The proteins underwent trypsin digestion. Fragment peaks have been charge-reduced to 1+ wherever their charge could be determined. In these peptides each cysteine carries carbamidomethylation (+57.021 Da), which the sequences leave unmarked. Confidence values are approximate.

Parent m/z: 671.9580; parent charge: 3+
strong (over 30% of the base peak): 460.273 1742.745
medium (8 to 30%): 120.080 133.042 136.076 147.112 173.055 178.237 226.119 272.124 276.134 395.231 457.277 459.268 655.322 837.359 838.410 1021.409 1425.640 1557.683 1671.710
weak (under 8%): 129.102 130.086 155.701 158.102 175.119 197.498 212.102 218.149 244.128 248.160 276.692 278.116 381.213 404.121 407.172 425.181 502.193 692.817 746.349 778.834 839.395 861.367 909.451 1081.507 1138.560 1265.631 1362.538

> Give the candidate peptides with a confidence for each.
{"DGVADMCQDLAGREDYAK": "confident, 99%"}

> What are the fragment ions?
129.102 [y1-H2O], 130.086 [y1-NH3], 133.042 [Imm-C(cam)], 136.076 [Imm-Y], 147.112 [y1], 173.055 [b2], 218.149 [y2], 244.128 [a3], 272.124 [b3], 381.213 [y3], 404.121 [int(CQD)], 838.410 [y7], 1425.640 [y12], 1671.710 [y14], 1742.745 [y15]